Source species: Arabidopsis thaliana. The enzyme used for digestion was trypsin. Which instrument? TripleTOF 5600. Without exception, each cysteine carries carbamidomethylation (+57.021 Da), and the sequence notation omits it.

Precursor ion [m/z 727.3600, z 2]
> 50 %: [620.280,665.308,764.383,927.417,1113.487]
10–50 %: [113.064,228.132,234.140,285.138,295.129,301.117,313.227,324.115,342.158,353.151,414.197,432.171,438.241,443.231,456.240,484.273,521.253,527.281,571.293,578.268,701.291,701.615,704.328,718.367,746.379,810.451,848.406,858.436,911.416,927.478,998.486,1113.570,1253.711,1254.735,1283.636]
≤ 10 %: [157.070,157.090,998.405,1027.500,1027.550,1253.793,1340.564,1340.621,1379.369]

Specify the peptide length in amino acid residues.
The peptide is 15 residues long.

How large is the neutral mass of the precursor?
1452.705 Da [(m/z − 1.00728) × 2].

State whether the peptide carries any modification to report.
Nope.

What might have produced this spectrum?
LGGLDAYVSGSAESK
Conf.: 99%
Alternative assignments: nothing close

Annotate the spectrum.
228.132 = b3, 234.140 = y2, 438.241 = b5-H2O, 456.240 = b5, 521.253 = y5, 527.281 = b6, 578.268 = y6, 665.308 = y7, 718.367 = p-H2O(2+), 746.379 = y8-H2O, 764.383 = y8, 858.436 = b9-H2O, 927.417 = y9, 998.486 = y10, 1113.487 = y11, 1283.636 = y13, 1340.621 = y14

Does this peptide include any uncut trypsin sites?
None.

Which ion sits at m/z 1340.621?
Ion y14 is the peak at m/z 1340.621: the last 14 residues (GGLDAYVSGSAESK), charge 1+.